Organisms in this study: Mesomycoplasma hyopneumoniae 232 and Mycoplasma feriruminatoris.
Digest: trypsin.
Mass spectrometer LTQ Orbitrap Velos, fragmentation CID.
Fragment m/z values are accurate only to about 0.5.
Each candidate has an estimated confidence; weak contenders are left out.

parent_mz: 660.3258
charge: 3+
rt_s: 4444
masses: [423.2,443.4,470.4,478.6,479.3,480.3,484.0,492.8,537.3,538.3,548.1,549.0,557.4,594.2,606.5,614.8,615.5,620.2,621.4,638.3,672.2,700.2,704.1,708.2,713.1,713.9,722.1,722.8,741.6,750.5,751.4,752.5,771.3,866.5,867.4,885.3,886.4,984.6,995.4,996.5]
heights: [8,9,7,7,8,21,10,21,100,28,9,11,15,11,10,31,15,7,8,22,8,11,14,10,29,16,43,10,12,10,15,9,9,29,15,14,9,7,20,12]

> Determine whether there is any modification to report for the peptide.
No.

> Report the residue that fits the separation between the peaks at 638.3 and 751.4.
The match is leucine or isoleucine (L/I): gap 113.1, residue mass 113.1.

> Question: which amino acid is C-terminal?
R (arginine).

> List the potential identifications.
TFHTGGVANVEDITGGFTR
Reliability: 99%

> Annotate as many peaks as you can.
y3+ 423.2
b9++ 443.4
y4+ 480.3
b10++ 492.8
y5+ 537.3
y5+ M+1 538.3
b11++ 557.4
b12++ 614.8
y6-H2O+ 620.2
y6+ 638.3
b7+ 700.2
b14++ 722.1
b15++ 750.5
y7+ 751.4
y7+ M+1 752.5
b8+ 771.3
y8+ 866.5
y8+ M+1 867.4
b9+ 885.3
b9+ M+1 886.4
b10+ 984.6
y9+ 995.4
y9+ M+1 996.5

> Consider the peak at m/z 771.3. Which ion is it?
m/z 771.3 represents b8+, namely the first 8 residues (TFHTGGVA), charge 1+.